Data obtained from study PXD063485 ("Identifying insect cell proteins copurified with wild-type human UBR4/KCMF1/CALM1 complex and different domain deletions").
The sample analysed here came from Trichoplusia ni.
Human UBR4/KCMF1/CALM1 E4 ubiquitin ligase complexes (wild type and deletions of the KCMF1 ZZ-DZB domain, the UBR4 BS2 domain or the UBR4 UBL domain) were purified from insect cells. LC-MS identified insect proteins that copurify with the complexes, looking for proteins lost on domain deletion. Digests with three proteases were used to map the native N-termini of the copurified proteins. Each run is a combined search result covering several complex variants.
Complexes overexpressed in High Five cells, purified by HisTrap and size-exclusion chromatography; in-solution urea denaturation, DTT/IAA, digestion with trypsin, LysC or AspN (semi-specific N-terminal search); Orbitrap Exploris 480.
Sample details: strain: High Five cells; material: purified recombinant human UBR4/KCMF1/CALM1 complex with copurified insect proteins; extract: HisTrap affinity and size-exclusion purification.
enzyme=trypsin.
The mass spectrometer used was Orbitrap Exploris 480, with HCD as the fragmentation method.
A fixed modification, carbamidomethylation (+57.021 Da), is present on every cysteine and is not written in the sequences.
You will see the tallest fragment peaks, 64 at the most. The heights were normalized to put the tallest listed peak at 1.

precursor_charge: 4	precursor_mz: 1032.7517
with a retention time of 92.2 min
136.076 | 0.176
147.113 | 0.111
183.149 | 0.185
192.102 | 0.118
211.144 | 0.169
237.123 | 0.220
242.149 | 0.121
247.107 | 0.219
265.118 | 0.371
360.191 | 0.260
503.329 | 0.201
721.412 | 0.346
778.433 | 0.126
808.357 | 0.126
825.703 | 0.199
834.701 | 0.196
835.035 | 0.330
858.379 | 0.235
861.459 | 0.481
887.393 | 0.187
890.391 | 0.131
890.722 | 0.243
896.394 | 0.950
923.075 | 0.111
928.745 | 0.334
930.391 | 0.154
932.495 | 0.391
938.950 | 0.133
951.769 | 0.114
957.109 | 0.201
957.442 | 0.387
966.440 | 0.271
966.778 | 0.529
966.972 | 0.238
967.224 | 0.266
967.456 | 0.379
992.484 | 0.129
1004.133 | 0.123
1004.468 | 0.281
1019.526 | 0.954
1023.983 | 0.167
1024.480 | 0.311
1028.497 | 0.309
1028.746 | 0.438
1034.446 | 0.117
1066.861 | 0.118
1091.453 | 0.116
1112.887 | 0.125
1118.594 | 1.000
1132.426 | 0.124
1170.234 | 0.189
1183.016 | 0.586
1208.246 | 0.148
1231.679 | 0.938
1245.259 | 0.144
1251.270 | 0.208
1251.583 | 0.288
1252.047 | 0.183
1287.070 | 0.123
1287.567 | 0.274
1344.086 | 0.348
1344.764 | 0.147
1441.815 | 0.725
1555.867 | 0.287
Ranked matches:
- YTIQDDGHSDWVSCVRFSPNHANPIIVSAGWDRTVK 90%
Mods: only the fixed ones
Chemical formula: C182H271N53O56S
Calculated monoisotopic mass: 4126.9708 Da
Mass error: +1.7 ppm
Matched intensity: 73%
Backbone bonds with an ion: 15 of 35
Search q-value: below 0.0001
Protein: Small ribosomal subunit protein RACK1 (LOC113499550, A0A7E5W5F8)
Residues: 140-175
Taxon: Trichoplusia ni
Neutral mass: 4126.978 Da
Residues whose order the peaks leave open: Y1-T2, I3-Q4, D5-H8, S9-N20, G30-D32, R33-V35
Fragment ions:
136.076  imm Y
147.113  y1
183.149  int. PI-CO
211.144  int. PI
237.123  a2
242.149  int. IQ
247.107  b2-H2O
265.118  b2
360.191  b3-H2O
503.329  y4
721.412  y13++
778.433  y14++
834.701  b21+++
835.035  b21+++ isotope
858.379  b22+++
861.459  y7
896.394  b23+++
928.745  b24+++
930.391  b8
932.495  y8
966.440  b25+++
966.778  b25+++ isotope
1004.133  b26+++
1004.468  b26+++ isotope
1019.526  y9
1028.497  parent-NH3++++
1028.746  parent-NH3++++ isotope
1066.861  y28+++
1118.594  y10
1183.016  b20++
1208.246  y32+++
1231.679  y11
1287.070  b22++
1287.567  b22++ isotope
1344.086  b23++
1344.764  y12
1441.815  y13
1555.867  y14